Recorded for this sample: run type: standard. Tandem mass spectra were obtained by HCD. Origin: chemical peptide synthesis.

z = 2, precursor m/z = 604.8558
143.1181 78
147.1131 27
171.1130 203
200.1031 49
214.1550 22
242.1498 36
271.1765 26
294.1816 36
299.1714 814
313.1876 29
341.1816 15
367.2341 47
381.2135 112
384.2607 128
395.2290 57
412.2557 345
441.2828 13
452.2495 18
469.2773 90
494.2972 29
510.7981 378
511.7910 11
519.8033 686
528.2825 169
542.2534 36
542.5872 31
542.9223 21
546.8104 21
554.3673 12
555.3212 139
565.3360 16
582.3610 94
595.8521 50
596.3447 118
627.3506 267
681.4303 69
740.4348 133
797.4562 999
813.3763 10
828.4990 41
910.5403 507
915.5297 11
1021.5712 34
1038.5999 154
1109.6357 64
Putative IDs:
  VAQIGIVFSFK - confident
Modifications: none; Precursor mass error: +0.5 ppm; Intensity explained: 97%; Residues whose order the peaks leave open: none
Annotation:
a2: 143.1181
y1: 147.1131
b2: 171.1130
int. AQ: 200.1031
int. QI-CO: 214.1550
int. QI: 242.1498
a3: 271.1765
y2: 294.1816
b3: 299.1714
int. AQI: 313.1876
y3: 381.2135
a4: 384.2607
b4-NH3: 395.2290
b4: 412.2557
a5: 441.2828
b5-NH3: 452.2495
b5: 469.2773
y9-H2O++: 510.7981
y9++: 519.8033
y4: 528.2825
y10-NH3++: 546.8104
a6: 554.3673
y10++: 555.3212
b6-NH3: 565.3360
b6: 582.3610
p-H2O++: 595.8521
p-NH3++: 596.3447
y5: 627.3506
b7: 681.4303
y6: 740.4348
y7: 797.4562
b8: 828.4990
y8: 910.5403
b9: 915.5297
y9-NH3: 1021.5712
y9: 1038.5999
y10: 1109.6357